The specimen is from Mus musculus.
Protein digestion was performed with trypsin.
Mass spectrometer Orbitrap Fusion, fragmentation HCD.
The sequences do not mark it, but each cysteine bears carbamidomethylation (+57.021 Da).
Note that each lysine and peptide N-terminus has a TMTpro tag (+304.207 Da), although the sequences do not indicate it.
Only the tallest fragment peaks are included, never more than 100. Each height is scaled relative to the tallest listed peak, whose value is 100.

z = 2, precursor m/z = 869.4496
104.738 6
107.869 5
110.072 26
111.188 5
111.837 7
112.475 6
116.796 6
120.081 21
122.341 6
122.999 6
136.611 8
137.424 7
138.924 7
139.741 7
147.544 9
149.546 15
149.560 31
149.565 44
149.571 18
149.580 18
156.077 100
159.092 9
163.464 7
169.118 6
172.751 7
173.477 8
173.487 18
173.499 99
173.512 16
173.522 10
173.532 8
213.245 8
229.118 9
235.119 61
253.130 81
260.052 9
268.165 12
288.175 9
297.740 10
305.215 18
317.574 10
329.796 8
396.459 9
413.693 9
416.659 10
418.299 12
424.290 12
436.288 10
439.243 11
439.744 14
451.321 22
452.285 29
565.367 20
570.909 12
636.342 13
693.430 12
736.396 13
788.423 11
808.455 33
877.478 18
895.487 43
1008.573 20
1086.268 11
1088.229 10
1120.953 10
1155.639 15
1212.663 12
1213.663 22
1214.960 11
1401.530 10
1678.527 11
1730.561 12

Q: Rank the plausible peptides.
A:
1. FIQDSIFGLCPH (0.99)

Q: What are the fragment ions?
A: 110.072 H immonium, 120.081 F immonium, 156.077 y1, 235.119 y2-H2O, 253.130 y2, 305.215 cleaved tag, 424.290 a1, 452.285 b1, 565.367 b2, 693.430 b3, 808.455 b4, 877.478 b5-H2O, 895.487 b5, 1008.573 b6, 1155.639 b7, 1212.663 b8

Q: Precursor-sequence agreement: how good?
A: That is an error of -2.0 ppm, since the calculated m/z is 869.4513.

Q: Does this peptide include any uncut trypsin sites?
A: None.

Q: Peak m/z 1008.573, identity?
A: Peak m/z 1008.573 -> b6: the first 6 residues (FIQDSI), charge 1+.